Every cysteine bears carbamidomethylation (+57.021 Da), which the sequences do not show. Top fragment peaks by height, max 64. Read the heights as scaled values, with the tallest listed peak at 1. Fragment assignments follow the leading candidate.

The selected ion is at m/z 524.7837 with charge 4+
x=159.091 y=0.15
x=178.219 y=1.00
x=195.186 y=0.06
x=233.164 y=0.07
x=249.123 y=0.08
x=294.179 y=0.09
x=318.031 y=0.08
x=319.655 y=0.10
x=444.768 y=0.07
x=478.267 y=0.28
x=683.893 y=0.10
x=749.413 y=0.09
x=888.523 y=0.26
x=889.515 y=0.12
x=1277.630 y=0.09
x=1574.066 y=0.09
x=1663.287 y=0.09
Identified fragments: Imm-W = 159.091 | y2+ = 294.179 | y8++ = 444.768 | y4+ = 478.267 | y8+ = 888.523
Top candidate: WNGK[GG]MLNIHPSLLPSFK (60%)

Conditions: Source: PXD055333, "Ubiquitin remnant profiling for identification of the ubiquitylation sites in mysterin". This sample is of Homo sapiens origin. Experimental condition: strain: HEK293T; material: cells; genotype: mysterin RING finger and RZ finger mutant (H4014N/H4509A) overexpression; extract: K-ε-GG ubiquitin remnant peptide enrichment. The protease here was trypsin. Run on Orbitrap Fusion Lumos, fragmented with HCD.